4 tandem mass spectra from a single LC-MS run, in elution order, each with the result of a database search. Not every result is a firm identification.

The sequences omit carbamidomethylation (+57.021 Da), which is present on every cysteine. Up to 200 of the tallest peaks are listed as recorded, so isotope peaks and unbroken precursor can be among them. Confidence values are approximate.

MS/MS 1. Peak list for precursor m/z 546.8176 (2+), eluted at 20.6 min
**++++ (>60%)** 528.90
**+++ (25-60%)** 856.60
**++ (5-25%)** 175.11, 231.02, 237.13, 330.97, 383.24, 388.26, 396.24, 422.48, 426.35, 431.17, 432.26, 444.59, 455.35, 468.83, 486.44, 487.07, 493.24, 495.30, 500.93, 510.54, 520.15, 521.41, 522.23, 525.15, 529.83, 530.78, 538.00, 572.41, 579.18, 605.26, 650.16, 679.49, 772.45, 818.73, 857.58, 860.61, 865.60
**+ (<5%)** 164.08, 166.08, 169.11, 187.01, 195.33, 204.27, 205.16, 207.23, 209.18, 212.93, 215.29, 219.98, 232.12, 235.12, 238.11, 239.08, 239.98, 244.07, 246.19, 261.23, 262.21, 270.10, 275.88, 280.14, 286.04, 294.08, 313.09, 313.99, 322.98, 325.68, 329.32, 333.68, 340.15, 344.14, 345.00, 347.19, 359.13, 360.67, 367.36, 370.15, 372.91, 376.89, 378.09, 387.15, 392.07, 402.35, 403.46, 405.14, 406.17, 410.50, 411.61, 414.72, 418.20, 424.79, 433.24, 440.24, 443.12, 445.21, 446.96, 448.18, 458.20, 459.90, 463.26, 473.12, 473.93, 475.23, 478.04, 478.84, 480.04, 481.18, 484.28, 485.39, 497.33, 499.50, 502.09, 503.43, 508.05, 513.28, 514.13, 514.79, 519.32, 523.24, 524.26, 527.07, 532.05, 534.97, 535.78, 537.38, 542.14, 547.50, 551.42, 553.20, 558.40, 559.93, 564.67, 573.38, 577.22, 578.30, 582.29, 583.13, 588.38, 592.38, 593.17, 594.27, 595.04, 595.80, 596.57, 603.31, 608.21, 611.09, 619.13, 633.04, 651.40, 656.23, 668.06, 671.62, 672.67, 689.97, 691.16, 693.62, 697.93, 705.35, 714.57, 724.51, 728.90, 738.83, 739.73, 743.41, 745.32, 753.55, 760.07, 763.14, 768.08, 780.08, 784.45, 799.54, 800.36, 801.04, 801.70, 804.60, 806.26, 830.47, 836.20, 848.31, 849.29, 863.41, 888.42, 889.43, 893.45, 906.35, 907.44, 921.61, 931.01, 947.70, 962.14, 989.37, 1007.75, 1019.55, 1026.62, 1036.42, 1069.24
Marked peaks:
m/z 175.11: y1
m/z 209.18: a2
m/z 237.13: b2
m/z 402.35: y3
m/z 403.46: y3 isotope
m/z 521.41: b6
m/z 572.41: y5
m/z 573.38: y5 isotope
m/z 856.60: y9
m/z 857.58: y9 isotope
Best hit: VHGGAVAVNLR (0.80)

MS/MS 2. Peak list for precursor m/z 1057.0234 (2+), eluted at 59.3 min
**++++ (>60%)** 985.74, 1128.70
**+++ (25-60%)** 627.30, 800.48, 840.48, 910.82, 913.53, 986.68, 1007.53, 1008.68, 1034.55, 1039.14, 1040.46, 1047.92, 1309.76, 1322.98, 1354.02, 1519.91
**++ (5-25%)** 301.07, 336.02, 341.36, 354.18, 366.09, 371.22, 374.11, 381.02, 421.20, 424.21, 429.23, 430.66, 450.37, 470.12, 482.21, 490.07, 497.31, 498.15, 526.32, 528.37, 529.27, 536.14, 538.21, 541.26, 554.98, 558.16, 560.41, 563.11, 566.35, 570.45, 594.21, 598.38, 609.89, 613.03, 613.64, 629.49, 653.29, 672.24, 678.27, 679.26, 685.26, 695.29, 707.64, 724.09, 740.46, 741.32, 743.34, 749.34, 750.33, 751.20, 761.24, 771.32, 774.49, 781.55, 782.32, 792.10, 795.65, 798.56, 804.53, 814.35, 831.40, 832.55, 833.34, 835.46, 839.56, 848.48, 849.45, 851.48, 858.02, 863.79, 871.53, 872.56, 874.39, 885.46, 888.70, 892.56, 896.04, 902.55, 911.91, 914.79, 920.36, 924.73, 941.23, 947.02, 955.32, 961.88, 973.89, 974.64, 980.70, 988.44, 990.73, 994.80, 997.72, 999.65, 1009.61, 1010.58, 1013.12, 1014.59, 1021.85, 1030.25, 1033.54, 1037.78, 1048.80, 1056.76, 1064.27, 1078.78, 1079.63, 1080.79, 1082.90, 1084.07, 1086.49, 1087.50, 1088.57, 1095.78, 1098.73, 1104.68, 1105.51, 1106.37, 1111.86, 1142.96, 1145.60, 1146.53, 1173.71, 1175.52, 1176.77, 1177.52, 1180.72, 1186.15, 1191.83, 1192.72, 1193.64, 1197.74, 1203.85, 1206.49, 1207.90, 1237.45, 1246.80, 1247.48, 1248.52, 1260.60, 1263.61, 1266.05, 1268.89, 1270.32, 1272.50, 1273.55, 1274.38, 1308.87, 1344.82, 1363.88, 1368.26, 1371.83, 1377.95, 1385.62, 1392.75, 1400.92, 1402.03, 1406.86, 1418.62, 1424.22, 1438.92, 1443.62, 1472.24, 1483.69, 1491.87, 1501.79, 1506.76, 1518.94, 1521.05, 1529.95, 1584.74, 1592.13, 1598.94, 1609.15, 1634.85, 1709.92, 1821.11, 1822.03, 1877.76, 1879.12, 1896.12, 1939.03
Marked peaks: nothing assigned
Best hit: no reliable match

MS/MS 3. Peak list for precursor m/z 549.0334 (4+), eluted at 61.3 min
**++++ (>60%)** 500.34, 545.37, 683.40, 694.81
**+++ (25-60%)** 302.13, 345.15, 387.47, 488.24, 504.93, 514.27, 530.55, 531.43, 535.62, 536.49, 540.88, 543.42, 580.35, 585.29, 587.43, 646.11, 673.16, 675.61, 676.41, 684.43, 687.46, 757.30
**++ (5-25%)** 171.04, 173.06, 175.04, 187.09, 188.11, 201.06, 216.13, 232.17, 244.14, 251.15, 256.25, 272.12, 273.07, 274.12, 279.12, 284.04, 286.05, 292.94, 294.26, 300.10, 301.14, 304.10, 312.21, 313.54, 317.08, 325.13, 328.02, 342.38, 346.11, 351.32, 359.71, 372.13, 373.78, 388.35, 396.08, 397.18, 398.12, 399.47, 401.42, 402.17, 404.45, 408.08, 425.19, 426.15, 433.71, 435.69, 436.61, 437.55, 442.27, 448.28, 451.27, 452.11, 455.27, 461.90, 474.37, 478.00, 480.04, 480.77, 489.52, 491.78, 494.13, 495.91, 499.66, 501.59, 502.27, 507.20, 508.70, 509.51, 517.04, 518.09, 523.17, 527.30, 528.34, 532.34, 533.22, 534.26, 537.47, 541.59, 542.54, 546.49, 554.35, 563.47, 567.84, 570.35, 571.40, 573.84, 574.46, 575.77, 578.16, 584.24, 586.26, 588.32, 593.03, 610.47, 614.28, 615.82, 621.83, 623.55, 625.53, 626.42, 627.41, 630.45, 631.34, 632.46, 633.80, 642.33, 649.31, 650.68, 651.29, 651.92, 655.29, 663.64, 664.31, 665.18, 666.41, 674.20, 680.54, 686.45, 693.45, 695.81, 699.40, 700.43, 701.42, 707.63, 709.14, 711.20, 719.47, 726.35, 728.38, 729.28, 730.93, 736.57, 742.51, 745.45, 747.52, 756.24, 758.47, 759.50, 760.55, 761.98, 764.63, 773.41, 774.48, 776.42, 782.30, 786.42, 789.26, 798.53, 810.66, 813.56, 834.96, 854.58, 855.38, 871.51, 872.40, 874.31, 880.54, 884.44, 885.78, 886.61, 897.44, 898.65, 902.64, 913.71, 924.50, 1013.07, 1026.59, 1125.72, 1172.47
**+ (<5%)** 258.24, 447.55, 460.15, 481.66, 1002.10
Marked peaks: nothing assigned
Best hit: no reliable match

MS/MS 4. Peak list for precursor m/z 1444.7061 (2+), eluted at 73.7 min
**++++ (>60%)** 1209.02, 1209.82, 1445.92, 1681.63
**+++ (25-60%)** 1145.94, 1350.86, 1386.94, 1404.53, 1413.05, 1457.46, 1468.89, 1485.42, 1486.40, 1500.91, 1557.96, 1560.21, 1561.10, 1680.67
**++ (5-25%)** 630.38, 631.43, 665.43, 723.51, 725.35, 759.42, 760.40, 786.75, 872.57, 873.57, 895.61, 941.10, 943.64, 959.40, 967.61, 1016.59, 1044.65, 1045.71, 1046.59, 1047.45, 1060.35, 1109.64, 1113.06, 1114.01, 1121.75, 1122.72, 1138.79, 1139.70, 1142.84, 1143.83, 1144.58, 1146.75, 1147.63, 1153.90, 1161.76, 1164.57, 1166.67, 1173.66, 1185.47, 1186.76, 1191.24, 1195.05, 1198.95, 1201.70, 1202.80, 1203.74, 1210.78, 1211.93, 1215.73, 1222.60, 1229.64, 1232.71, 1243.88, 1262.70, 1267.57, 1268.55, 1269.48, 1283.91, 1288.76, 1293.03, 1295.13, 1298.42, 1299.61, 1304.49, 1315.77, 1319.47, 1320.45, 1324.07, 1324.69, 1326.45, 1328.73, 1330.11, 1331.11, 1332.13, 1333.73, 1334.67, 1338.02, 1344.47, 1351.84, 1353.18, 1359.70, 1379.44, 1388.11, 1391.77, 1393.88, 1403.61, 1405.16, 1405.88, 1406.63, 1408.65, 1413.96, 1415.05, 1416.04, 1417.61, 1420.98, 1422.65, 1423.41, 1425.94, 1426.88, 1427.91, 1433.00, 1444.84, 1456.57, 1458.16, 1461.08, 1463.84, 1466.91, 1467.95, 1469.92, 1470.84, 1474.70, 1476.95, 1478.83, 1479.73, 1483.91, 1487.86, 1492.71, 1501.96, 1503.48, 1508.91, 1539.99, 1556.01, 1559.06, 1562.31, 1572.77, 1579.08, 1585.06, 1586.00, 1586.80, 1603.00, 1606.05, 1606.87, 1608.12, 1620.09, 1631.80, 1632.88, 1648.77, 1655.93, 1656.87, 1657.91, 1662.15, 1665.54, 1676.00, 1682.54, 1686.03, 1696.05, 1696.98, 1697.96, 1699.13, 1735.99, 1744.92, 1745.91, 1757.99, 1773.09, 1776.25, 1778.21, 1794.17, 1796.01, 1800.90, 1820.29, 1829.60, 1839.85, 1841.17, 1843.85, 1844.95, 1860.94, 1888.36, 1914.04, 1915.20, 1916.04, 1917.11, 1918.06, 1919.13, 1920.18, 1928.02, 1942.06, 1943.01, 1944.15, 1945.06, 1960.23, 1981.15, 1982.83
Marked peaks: nothing assigned
Best hit: no reliable match

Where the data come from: Taxon: Cutibacterium granulosum DSM 20700. Protease used: trypsin. Fragmentation was carried out by CID, with Orbitrap Fusion Lumos as the instrument. Fragment tolerance: 0.5 m/z.